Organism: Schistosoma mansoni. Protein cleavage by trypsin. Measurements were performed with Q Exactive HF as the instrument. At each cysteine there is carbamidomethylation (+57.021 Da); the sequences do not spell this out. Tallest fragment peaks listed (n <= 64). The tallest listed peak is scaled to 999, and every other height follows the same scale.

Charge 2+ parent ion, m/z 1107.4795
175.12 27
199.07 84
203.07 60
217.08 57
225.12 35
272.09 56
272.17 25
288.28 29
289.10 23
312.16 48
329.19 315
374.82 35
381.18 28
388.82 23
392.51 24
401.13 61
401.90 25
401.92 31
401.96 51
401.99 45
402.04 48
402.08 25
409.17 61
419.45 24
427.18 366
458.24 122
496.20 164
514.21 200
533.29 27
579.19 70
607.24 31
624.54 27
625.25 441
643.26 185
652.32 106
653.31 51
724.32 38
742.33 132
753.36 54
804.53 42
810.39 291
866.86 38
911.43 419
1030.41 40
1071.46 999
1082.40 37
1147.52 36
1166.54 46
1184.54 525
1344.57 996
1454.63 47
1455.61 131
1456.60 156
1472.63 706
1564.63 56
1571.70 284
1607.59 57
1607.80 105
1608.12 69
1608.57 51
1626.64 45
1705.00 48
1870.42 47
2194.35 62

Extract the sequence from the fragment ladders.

Given a precursor m/z of 1107.4795 and a charge of 2+, the neutral mass equals 2212.944 Da.

y series from the C-terminal end, starting value H2O + H+ (19.018):
y1 175.12: +156.10 = R
y2 272.17: +97.05 = P
y3 329.19: +57.02 = G
y4 458.24: +129.05 = E
y6 652.32: +194.08 = a gap (could be G + H, in either order)
y7 753.36: +101.04 = T
y8 810.39: +57.03 = G
y9 911.43: +101.04 = T
y10 1071.46: +160.03 = C(+57.02)
y11 1184.54: +113.08 = L/I
y12 1344.57: +160.03 = C(+57.02)
y13 1472.63: +128.06 = Q
y14 1571.70: +99.07 = V
What is left from the last y ion to MH+: 642.25 = unidentified residues

b series, N-terminal residue first, counted from a proton (1.007):
b ion 225.12: +224.11 = unidentified residues
b ion 312.16: +87.04 = S
b ion 427.18: +115.02 = D
b ion 514.21: +87.03 = S
b ion 643.26: +129.05 = E
b ion 742.33: +99.07 = V
b ion 1030.41: +288.08 = a gap (could be C(+57.02) + Q, in either order)

Reading, N- to C-terminus: (224.11 Da)SDSEVQCLCTGT(194.08 Da)EGPR (unresolved stretches are given as masses). L = Leu or Ile.

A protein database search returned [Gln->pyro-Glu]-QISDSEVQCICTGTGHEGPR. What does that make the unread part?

[Gln->pyro-Glu]-QI weighs 224.116, for the gap of 224.11.
GH weighs 194.080, for the gap of 194.08.
The peptide's calculated mass is 2212.948 Da.

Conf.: confident, 99%
Annotation: y1 175.12, internal SE-18 199.07, internal SD 203.07, internal SE 217.08, b2 225.12, y2 272.17, internal QC 289.10, b3 312.16, y3 329.19, b4-18 409.17, b4 427.18, y4 458.24, b5-18 496.20, b5 514.21, b6-18 625.25, b6 643.26, y6 652.32, b7-18 724.32, b7 742.33, y7 753.36, y8 810.39, y9 911.43, b9 1030.41, y10 1071.46, y11-18 1166.54, y11 1184.54, y12 1344.57, y13-18 1454.63, y13-17 1455.61, y13-17 isotope 1456.60, y13 1472.63, y14 1571.70